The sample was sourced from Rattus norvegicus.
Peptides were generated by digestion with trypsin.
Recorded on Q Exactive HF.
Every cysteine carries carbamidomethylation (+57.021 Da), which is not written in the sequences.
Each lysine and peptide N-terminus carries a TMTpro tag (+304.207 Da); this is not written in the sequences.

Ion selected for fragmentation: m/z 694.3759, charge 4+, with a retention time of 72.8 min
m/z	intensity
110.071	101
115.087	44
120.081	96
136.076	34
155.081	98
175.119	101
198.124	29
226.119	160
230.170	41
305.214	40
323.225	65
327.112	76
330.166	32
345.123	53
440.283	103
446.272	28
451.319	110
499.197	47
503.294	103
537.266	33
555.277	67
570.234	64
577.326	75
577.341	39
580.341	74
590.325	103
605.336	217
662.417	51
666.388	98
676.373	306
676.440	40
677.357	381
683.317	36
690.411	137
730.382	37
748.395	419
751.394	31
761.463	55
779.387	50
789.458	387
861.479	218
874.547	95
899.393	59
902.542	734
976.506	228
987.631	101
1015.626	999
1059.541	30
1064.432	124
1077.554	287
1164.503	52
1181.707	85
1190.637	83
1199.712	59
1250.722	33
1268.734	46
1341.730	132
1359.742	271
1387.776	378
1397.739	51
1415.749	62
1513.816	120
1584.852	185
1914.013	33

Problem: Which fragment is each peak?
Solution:
- b6, 1015.626
- b5, 902.542
- y8, 748.395
- b4, 789.458
- y7, 677.357
- b3, 676.373
- y11, 1077.554
- b9, 1359.742
- y10, 976.506
- y9, 861.479
- b2, 605.336
- b12, 1584.852
- internal PGA, 226.119
- b9-H2O, 1341.730
- b11, 1513.816
- y5, 503.294
- y6, 590.325
- a1, 440.283
- y1, 175.119
- a6, 987.631
- immonium H, 110.071
- internal PG, 155.081
- a5, 874.547
- b8-H2O, 1181.707
- y12, 1190.637
- internal PSC-H2O, 327.112
- internal PGALTD, 555.277
- internal PSCPGA, 570.234
- y15, 1415.749
- b8, 1199.712
- a4, 761.463
- internal PSC, 345.123
- y15-H2O, 1397.739
- y16-H2O(2+), 779.387
- internal PSCPG, 499.197
- intact tag, 305.214
- a2, 577.341
- y8-H2O, 730.382
- immonium Y, 136.076
- b15, 1914.013
- internal LTD, 330.166
- y11-H2O, 1059.541
- y4, 446.272

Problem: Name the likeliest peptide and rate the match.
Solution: YHALLIPSCPGALTDLASSGSLAR, probability 99%

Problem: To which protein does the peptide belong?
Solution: Glutamine amidotransferase-like class 1 domain-containing protein 1 (Gatd1, M0R4Z8), residues 150 to 173.

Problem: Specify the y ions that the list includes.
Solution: y1, y4, y5, y6, y7, y8, y9, y10, y11, y12 and y15.